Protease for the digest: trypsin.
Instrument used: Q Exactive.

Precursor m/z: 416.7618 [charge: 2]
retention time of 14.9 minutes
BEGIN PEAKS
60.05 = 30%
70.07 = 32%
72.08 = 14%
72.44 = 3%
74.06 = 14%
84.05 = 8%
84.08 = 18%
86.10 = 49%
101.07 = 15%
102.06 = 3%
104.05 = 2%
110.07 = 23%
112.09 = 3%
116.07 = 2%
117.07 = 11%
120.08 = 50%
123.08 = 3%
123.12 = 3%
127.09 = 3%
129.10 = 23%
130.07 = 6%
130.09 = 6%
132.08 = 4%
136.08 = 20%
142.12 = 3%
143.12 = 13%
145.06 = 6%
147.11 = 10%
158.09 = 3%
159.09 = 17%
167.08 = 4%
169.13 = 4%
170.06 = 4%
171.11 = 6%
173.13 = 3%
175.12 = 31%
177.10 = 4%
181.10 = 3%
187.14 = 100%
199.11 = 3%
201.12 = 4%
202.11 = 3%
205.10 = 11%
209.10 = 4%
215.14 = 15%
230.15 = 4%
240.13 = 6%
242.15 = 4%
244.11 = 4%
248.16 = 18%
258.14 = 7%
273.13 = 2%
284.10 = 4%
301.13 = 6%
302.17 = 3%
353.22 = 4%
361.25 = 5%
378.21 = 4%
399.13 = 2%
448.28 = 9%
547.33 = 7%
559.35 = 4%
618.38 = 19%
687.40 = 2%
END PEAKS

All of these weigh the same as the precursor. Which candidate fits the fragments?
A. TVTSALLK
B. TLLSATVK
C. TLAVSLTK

Chosen: C (TLAVSLTK). Matching b and y ions: 3 for A, 3 for B and 6 for C.

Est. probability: 0.98
Labelled peaks:
S immonium: 60.05
V immonium: 72.08
a1: 74.06
K-NH3 immonium: 84.08
L/I immonium: 86.10
y1-H2O: 129.10
y1-NH3: 130.09
y1: 147.11
a2: 187.14
b2: 215.14
y2-H2O: 230.15
int AVS-H2O: 240.13
y2: 248.16
int AVS: 258.14
int SLT: 302.17
y3: 361.25
y4: 448.28
y6: 618.38